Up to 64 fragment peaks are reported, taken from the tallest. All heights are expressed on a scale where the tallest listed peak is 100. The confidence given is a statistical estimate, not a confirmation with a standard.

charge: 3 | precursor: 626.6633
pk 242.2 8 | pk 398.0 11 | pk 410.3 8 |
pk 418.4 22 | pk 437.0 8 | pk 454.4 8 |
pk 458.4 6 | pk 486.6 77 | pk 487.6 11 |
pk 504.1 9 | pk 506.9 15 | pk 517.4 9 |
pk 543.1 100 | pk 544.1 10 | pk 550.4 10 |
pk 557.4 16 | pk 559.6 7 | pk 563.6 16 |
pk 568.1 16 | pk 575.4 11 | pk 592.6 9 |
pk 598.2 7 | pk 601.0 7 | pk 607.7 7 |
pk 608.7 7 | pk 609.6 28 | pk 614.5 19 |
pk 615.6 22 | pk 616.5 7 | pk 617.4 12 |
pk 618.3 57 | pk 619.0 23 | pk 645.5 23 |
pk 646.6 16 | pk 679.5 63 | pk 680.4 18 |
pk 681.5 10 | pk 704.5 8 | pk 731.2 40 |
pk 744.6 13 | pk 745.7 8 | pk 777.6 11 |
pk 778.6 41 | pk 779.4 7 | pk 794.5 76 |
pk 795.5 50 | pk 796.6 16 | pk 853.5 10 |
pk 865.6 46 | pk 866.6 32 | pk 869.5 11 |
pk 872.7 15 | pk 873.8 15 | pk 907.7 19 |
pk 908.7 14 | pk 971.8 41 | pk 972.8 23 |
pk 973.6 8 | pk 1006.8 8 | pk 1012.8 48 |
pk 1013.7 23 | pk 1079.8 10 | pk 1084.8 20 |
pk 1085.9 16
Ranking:
#1 PFSEALVQVLYNVNER: probable
Modifications: none
Molecular formula: C85H132N22O26
Calculated mass: 1876.9683 Da
Mass error: -0.1 ppm
Share of listed intensity explained: 49%
Neutral mass: 1876.968 Da
Order not fixed by the main ion series: P1-L6, Y11-N12, N14-R16
What each peak is: 398.0: y6^2+, 418.4: y3, 437.0: b8^2+, 454.4: y7^2+, 486.6: b9^2+, 504.1: y8^2+, 517.4: y4, 543.1: b10^2+, 568.1: y9^2+, 608.7: y10-H2O^2+, 614.5: y5-NH3, 615.6: b11-H2O^2+, 645.5: b6, 731.2: b13^2+, 744.6: b7, 745.7: b7 isotope, 794.5: y6, 795.5: y6 isotope, 872.7: b8, 907.7: y7, 971.8: b9, 972.8: b9 isotope, 1006.8: y8, 1084.8: b10, 1085.9: b10 isotope

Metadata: The material is from Selaginella moellendorffii. Sample details: run type: fraction series; material: green tissue; extract: native protein extract, size exclusion chromatography; fraction: SEC fraction 06. The protease used was trypsin. Instrument | Orbitrap Fusion Lumos. Fragment m/z values are accurate only to about 0.5.